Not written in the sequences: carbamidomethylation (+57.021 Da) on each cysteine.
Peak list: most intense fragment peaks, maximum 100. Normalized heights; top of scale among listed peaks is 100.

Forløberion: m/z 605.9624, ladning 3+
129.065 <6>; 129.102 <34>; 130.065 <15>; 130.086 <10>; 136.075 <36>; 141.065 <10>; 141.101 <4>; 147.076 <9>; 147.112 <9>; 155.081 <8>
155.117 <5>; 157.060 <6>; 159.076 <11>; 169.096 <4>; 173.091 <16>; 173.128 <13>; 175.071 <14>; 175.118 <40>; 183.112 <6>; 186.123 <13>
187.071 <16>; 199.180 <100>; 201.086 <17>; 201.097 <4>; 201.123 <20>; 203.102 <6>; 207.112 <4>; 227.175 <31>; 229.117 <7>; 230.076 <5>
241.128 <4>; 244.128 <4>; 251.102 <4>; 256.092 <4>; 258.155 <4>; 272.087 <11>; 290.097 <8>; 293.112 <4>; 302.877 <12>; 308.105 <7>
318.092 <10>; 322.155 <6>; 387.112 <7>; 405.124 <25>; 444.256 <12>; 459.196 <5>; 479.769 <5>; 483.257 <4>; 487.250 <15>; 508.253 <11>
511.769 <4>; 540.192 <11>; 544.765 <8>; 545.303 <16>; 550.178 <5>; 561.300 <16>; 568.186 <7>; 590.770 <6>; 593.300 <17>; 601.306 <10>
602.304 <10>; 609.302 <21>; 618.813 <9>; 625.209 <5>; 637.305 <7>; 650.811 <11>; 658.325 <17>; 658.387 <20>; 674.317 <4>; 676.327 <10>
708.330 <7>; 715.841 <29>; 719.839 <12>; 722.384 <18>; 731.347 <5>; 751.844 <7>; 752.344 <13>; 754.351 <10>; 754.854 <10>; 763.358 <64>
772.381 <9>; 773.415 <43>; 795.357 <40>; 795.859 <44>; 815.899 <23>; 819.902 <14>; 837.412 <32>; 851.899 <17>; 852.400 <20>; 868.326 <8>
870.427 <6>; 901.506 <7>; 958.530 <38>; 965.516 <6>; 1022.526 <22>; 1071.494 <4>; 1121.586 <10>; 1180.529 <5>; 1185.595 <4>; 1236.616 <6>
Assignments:
y1 +R: 175.118
y2 +M(+15.99): 322.155
y4 +SV: 508.253
y5 +T: 609.302
y6 +L: 722.384
y7 +D: 837.412
y8 +K: 965.516
y8^2: 483.257
y9 +G: 1022.526
y9^2: 511.769
y10 +Y: 1185.595
y10^2: 593.300
y11^2 +D: 650.811
y12^2 +D: 708.330
y13^2 +S: 751.844
y14^2 +S: 795.357
y15^2 +L: 851.899
b2 +IL: 227.175
y2-CH4SO: 258.155
y4-CH4SO: 444.256
y5-CH4SO: 545.303
y6-CH4SO: 658.387
y7-CH4SO: 773.415
y8-CH4SO: 901.506
y9-CH4SO: 958.530
y9-CH4SO^2: 479.769
y10-CH4SO: 1121.586
y10-CH4SO^2: 561.300
y11-CH4SO: 1236.616
y11-CH4SO^2: 618.813
y12-CH4SO^2: 676.327
y13-CH4SO^2: 719.839
y14-CH4SO^2: 763.358
y15-CH4SO^2: 819.902
a2: 199.180
int(SSD-H2O): 272.087
int(SSD): 290.097
int(SDD): 318.092
int(SSDD): 405.124
Imm-Y: 136.075
y13^2 isotope: 752.344
y14^2 isotope: 795.859
y15^2 isotope: 852.400
Suggested sequence: ILSSDDYGKDLTSVM(+15.99)R (99%)
Modified residues: oxidation on M15 | Chemical formula: C76H126N20O29S | Calculated monoisotopic mass: 1814.8720 Da | Mass error: -3.7 ppm | Species: Mus musculus | Observed mass: 1814.865 Da | Residues the ladder does not order: S13-V14

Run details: Source species: Mus musculus. Conditions of this sample: treatment: anti-MCCA antibody pull-down. Protein cleavage by trypsin. Instrument used: Q Exactive. Fragmentation used: HCD.